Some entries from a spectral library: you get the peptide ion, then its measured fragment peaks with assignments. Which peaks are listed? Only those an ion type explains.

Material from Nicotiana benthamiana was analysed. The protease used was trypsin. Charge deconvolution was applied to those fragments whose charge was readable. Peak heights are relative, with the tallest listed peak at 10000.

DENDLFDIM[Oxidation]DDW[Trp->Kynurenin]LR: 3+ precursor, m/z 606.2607
m/z = 102.055, rel = 712, ann = immonium E
m/z = 120.081, rel = 4609, ann = immonium F
m/z = 175.119, rel = 2883, ann = y1+
m/z = 217.082, rel = 4734, ann = a2+
m/z = 245.077, rel = 3203, ann = b2+
m/z = 288.203, rel = 1000, ann = y2+
m/z = 343.160, rel = 1926, ann = int(NDL)
m/z = 359.119, rel = 629, ann = b3+
m/z = 376.186, rel = 689, ann = int(DLF)
m/z = 474.146, rel = 3057, ann = b4+
m/z = 478.277, rel = 2098, ann = y3+
m/z = 559.236, rel = 760, ann = a5+
m/z = 587.231, rel = 1776, ann = b5+
m/z = 593.303, rel = 2629, ann = y4+
m/z = 708.330, rel = 10000, ann = y5+
m/z = 791.366, rel = 4836, ann = y6-CH4SO+
m/z = 849.324, rel = 1372, ann = b7+
m/z = 855.364, rel = 8145, ann = y6+
m/z = 904.453, rel = 712, ann = y7-CH4SO+
m/z = 968.448, rel = 2184, ann = y7+
m/z = 1019.477, rel = 1447, ann = y8-CH4SO+
m/z = 1083.476, rel = 2240, ann = y8+
m/z = 1166.551, rel = 597, ann = y9-CH4SO+
m/z = 1230.540, rel = 953, ann = y9+
Assignment confidence: high, 90%